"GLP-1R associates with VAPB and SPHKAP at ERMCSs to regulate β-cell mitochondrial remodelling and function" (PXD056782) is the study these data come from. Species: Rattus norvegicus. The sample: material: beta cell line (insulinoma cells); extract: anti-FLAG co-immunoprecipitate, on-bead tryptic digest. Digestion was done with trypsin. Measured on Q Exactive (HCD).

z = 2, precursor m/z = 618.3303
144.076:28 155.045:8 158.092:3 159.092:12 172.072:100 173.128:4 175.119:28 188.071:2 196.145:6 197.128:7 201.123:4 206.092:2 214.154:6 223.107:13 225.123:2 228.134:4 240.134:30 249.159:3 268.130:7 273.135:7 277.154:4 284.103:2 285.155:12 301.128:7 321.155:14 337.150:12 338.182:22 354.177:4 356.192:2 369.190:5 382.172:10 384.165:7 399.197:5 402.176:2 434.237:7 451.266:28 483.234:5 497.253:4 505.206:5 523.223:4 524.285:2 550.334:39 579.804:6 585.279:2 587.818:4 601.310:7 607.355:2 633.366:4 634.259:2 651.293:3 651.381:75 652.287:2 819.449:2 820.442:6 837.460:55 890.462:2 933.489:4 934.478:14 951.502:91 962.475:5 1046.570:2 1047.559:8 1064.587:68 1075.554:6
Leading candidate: [+43.0058]-QINWTVLYR (0.85)
Modifications: carbamylation on the N-terminus | Elemental formula: C57H86N16O15 | Mass error: +0.2 ppm | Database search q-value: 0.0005 | Observed mass: 1234.646 Da | Residues whose order the peaks leave open: none
Assigned peaks: 144.08 -> a1, 158.09 -> y1-NH3, 159.09 -> imm. W, 172.07 -> b1, 173.13 -> internal TV-CO, 175.12 -> y1, 201.12 -> internal TV, 228.13 -> internal IN, 249.16 -> internal LY-CO, 268.13 -> b2-NH3, 273.14 -> internal NW-CO, 277.15 -> internal LY, 285.16 -> b2, 301.13 -> internal NW, 321.16 -> y2-NH3, 338.18 -> y2, 382.17 -> b3-NH3, 384.17 -> internal NWT-H2O, 399.20 -> b3, 402.18 -> internal NWT, 434.24 -> y3-NH3, 451.27 -> y3, 524.29 -> y8-NH3 2+, 550.33 -> y4, 585.28 -> b4, 633.37 -> y5-H2O, 651.38 -> y5, 819.45 -> y6-H2O, 837.46 -> y6, 933.49 -> y7-H2O, 934.48 -> y7-NH3, 951.50 -> y7, 1046.57 -> y8-H2O, 1047.56 -> y8-NH3, 1064.59 -> y8